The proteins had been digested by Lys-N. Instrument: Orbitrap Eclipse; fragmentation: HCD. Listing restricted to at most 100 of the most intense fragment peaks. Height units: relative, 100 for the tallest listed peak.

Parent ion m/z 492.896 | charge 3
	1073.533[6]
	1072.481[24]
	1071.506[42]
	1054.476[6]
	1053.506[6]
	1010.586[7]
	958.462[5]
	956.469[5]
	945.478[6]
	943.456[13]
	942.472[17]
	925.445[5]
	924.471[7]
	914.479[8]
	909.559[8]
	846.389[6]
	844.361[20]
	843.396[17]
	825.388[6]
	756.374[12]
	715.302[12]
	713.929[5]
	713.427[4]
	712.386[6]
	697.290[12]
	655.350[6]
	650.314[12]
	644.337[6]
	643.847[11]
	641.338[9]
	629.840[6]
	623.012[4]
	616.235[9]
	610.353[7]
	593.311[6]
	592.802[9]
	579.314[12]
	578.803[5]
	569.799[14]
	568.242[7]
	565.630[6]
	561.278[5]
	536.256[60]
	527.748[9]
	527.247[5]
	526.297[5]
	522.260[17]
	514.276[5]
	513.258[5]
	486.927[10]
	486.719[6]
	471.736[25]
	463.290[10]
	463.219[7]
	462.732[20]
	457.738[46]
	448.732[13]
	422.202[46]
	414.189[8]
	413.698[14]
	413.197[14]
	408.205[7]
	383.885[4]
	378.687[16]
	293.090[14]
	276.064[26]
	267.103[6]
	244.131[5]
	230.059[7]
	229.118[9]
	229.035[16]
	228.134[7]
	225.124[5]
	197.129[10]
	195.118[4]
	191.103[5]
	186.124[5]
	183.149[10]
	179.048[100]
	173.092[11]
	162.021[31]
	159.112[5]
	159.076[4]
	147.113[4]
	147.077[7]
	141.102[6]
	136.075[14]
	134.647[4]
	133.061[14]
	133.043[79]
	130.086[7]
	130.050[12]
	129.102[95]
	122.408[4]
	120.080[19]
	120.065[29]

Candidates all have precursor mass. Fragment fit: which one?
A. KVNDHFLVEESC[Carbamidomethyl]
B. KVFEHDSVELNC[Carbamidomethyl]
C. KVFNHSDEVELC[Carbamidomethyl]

KVFEHDSVELNC[Carbamidomethyl] (B). A count of matched b and y ions gives 2 for A, 11 for B and 1 for C.

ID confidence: 99%
Assigned peaks: 120.080 = imm. F | 133.043 = imm. C(cam) | 179.048 = y1 | 244.131 = b4-NH3²⁺ | 276.064 = y2-NH3 | 293.090 = y2 | 378.687 = b6²⁺ | 413.197 = b7-H2O²⁺ | 413.698 = b7-H2O²⁺ M+1 | 422.202 = b7²⁺ | 462.732 = b8-H2O²⁺ | 463.219 = b8-NH3²⁺ | 471.736 = b8²⁺ | 527.247 = b9-H2O²⁺ | 527.748 = b9-NH3²⁺ | 536.256 = b9²⁺ | 592.802 = b10²⁺ | 641.338 = b5 | 825.388 = b7-H2O | 843.396 = b7 | 925.445 = b8-NH3 | 942.472 = b8 | 1054.476 = b9-NH3 | 1071.506 = b9